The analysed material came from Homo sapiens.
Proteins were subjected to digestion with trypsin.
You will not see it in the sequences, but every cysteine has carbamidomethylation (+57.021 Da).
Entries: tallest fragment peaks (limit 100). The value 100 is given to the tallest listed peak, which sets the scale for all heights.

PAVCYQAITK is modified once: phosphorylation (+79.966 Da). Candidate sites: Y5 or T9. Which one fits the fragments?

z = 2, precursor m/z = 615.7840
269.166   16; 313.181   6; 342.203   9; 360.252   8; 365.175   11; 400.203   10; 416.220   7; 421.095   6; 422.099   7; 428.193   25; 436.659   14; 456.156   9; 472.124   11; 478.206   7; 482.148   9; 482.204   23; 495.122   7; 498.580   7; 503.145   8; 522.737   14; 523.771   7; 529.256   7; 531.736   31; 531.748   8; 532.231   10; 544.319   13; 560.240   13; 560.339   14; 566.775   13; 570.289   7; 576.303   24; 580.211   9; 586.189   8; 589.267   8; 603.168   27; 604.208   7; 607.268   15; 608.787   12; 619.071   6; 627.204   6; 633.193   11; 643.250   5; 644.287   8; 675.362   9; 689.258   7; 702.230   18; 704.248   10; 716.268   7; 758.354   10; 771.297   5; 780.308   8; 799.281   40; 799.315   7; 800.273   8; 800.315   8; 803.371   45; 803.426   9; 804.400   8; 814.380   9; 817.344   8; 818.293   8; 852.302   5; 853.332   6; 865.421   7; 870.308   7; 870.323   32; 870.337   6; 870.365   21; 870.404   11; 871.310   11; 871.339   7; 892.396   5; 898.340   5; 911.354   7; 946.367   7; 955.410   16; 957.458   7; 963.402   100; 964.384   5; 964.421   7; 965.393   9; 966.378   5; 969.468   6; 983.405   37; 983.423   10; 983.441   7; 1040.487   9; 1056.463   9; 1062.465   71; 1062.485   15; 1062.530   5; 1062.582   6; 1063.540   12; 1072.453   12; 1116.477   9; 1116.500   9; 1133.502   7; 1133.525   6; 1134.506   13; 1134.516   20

Looking at b6 at 799.281, b7 at 870.323 and b8 at 983.405, the match is with Y5, not with T9. The peptide is PAVCY[Phospho]QAITK, with the modification on Y5.

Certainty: 99%
Labelled peaks:
a4 400.203
b4 428.193
y7 2+ 482.204
y8-H2O 2+ 522.737
y8 2+ 531.736
y5 560.339
p-NH3 2+ 607.268
b6 799.281
y6 803.371
b7-H2O 852.302
b7 870.323
y7-NH3 946.367
a8 955.410
y7 963.402
b8-H2O 965.393
b8-NH3 966.378
b8 983.405
y8 1062.465
y9-NH3 1116.477
y9 1133.502